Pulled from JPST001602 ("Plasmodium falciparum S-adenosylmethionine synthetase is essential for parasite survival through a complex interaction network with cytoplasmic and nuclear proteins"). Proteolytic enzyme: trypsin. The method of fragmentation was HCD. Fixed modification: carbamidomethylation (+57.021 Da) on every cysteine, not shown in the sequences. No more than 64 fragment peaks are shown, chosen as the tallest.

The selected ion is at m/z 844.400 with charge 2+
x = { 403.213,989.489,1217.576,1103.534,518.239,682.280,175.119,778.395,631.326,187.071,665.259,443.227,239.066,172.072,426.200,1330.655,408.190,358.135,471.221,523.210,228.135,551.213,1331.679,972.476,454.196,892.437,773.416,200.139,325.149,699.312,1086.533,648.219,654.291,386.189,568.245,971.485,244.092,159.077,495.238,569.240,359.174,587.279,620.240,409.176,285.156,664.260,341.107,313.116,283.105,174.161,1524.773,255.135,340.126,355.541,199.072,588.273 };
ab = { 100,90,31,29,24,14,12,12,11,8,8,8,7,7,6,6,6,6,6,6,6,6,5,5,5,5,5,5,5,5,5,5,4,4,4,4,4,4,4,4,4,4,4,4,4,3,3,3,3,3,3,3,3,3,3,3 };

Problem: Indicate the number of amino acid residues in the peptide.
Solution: It has 15 residues.

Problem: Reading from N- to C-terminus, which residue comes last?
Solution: Arginine, symbol R.

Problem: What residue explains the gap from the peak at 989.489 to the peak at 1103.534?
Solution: It works out to 114.045, which fits asparagine (N) (residue mass 114.043).

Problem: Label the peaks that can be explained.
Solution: 159.077 is a(2) | 172.072 is GN internal | 175.119 is y(1) | 187.071 is b(2) | 200.139 is NL-CO internal | 228.135 is NL internal | 244.092 is b(3) | 285.156 is GNL internal | 340.126 is b(4)-H2O | 341.107 is b(4)-NH3 | 358.135 is b(4) | 359.174 is PNF internal | 386.189 is y(3)-NH3 | 403.213 is y(3) | 443.227 is a(5) | 454.196 is b(5)-NH3 | 471.221 is b(5) | 518.239 is y(4) | 568.245 is b(6)-NH3 | 631.326 is y(5) | 682.280 is b(7)-NH3 | 699.312 is b(7) | 778.395 is y(6) | 892.437 is y(7) | 971.485 is y(8)-H2O | 972.476 is y(8)-NH3 | 989.489 is y(8) | 1103.534 is y(9) | 1217.576 is y(10) | 1330.655 is y(11)

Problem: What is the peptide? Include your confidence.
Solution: GEGNLNNPNFIDPMR
P(correct): 99%

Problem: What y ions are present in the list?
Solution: y1, y3, y4, y5, y6, y7, y8, y9, y10 and y11.

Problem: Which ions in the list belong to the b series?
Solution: b2, b3, b4, b5 and b7.

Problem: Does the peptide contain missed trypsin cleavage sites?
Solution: No, none.

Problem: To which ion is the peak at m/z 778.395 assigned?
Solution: The peak at m/z 778.395 comes from y(6), that is, the last 6 residues (FIDPMR), charge 1+.